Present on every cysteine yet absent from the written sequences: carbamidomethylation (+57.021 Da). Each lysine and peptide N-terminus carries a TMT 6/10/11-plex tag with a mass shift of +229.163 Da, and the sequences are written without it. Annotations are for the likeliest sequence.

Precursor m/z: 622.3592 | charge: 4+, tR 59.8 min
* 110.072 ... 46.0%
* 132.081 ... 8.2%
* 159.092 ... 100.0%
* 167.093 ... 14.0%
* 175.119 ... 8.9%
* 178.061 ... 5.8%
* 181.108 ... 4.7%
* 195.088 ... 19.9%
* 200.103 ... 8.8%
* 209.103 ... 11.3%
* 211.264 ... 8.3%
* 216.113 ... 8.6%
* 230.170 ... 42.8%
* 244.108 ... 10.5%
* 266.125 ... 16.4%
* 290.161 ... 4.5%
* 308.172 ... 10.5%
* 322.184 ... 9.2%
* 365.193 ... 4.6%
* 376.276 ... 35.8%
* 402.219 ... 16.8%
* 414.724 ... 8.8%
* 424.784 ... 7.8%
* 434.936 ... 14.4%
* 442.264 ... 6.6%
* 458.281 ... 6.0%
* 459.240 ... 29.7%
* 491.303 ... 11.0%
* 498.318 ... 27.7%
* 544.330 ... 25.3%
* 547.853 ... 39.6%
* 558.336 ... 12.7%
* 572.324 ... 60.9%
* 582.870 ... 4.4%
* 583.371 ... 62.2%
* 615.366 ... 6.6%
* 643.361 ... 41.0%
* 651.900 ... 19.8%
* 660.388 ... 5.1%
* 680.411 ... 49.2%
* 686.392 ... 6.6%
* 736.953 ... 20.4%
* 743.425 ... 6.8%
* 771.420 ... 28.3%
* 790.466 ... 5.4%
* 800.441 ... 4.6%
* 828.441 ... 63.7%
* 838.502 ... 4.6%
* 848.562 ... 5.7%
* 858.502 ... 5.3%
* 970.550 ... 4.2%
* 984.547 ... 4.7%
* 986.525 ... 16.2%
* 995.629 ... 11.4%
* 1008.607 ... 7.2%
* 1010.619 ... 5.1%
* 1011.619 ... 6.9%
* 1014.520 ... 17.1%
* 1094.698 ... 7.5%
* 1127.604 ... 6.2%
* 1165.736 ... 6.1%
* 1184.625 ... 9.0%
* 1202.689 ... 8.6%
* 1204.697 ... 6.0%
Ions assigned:
376.276 y1
491.303 y2
848.562 y3
424.784 y3(2+)
995.629 y4
498.318 y4(2+)
1094.698 y5
547.853 y5(2+)
1165.736 y6
583.371 y6(2+)
651.900 y7(2+)
434.936 y7(3+)
680.411 y8(2+)
736.953 y9(2+)
858.502 y11(2+)
402.219 b2
459.240 b3
572.324 b4
643.361 b5
771.420 b6
828.441 b7
1014.520 b8
1127.604 b9
1184.625 b10
544.330 a4
615.366 a5
743.425 a6
986.525 a8
167.093 GH-28 internal
181.108 HA-28 internal
195.088 GH internal
200.103 AQ internal
209.103 HA internal
216.113 GW-28 internal
244.108 GW internal
266.125 GHA internal
308.172 LGH internal
365.193 GHAV internal
110.072 H immonium
159.092 W immonium
230.170 cleaved tag
Proposed peptide: GDGIAQGWLGHAVFKDK
Estimated probability: 99%
PTMs: only the fixed ones
Formula: C106[13C]12H183N26[15N]3O29
Calculated monoisotopic mass: 2485.4050 Da
Matched intensity: 86%
Neutral mass: 2485.408 Da

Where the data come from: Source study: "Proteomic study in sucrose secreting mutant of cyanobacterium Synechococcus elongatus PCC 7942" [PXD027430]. The sample was obtained from Synechococcus elongatus PCC 7942 = FACHB-805. Sample details: strain: PCC 7942. Digestion enzyme: trypsin. The mass spectrometer was Q Exactive HF.